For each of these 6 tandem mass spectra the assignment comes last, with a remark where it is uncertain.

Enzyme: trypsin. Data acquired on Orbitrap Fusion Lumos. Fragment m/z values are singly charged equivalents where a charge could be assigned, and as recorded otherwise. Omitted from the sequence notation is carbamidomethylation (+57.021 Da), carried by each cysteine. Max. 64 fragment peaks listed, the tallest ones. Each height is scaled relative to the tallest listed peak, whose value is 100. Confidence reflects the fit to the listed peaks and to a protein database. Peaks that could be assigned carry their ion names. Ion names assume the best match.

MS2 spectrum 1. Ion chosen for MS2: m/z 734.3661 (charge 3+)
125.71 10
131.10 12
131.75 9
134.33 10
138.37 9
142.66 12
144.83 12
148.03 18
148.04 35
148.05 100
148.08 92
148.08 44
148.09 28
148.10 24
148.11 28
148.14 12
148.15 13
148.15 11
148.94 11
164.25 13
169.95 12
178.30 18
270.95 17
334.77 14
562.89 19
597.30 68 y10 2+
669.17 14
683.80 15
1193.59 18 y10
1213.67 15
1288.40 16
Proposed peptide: FYSTFSKFVGMSPQQYRK
Est. probability: 60%
Other contenders: something unlisted (confidence 40%)
Observed mass: 2200.076 Da

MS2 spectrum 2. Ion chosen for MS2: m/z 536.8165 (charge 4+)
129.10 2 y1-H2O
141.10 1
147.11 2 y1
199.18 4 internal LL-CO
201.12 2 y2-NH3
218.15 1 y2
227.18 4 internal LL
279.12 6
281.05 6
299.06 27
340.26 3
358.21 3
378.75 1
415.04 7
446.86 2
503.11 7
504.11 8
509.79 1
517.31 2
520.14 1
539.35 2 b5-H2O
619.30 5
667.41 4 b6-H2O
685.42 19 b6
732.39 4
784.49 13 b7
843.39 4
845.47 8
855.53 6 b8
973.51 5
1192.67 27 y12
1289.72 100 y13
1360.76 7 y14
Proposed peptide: KTLLTQVAPPGVTAHVVDVAK
Est. probability: 90%
Theoretical neutral mass: 2143.2365 Da
Cleavages seen: 6 of 20
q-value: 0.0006
Observed mass: 2143.237 Da

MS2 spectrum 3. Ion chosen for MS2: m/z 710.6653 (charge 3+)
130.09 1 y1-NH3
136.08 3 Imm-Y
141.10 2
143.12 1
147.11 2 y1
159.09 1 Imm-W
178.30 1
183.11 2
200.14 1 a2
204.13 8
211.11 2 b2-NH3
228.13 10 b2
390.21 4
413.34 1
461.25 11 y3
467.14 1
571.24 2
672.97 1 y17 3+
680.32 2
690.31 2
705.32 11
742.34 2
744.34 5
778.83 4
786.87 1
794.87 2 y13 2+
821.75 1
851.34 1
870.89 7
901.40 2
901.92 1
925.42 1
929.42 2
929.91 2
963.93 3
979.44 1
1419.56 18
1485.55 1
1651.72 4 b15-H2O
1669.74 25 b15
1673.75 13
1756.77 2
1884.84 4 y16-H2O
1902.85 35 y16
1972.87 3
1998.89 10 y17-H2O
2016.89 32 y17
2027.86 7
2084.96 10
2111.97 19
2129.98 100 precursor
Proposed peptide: INPCGYAGM[Oxidation]EM[Oxidation]AKITQWK
Est. probability: 90%
Theoretical neutral mass: 2128.9744 Da
Cleavages seen: 5 of 17
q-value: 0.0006
Observed mass: 2128.974 Da

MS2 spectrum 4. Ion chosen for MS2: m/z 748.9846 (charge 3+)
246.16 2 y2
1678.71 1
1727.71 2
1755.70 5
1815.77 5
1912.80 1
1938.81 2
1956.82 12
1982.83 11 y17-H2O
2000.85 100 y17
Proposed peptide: [Acetyl]-SDNTLVSDYGMCEEEQVAR
Est. probability: 60%
Other contenders: something unlisted (confidence 40%)
Observed mass: 2243.932 Da

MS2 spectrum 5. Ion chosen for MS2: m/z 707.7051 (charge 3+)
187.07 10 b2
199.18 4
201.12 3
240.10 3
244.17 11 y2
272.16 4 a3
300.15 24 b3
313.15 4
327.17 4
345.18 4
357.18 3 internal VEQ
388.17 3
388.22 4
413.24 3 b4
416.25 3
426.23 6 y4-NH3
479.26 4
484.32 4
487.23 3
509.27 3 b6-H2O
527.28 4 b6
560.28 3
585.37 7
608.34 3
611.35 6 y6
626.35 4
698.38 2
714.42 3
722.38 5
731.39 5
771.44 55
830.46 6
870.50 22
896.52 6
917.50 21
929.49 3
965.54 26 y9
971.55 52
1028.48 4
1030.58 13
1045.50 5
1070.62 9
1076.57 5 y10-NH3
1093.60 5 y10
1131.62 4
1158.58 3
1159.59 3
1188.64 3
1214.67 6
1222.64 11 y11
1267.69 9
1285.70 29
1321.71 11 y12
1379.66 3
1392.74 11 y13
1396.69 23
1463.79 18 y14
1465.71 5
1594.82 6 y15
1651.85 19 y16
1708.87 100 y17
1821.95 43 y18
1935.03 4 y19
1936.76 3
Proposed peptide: GEILGGMAAVEQPEKPAAQPK
Est. probability: 99%
Theoretical neutral mass: 2120.0936 Da
Cleavages seen: 13 of 20
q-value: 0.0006
Observed mass: 2120.093 Da

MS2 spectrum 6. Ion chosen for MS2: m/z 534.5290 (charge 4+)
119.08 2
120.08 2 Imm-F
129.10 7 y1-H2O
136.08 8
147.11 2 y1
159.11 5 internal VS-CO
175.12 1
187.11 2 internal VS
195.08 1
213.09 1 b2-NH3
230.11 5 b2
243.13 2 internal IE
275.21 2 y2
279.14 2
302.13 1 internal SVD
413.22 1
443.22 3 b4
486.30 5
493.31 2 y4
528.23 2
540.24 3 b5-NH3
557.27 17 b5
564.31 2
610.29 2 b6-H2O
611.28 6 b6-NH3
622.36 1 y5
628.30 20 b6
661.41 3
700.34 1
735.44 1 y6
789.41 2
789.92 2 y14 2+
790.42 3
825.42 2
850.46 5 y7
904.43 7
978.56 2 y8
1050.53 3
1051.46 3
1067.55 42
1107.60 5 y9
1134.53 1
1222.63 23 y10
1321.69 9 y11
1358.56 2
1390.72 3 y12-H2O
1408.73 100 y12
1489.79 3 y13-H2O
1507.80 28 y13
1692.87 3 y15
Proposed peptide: TQVNNAVSVDEKDIEAFKK
Est. probability: 99%
Theoretical neutral mass: 2134.0906 Da
Cleavages seen: 15 of 18
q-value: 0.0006
Observed mass: 2134.087 Da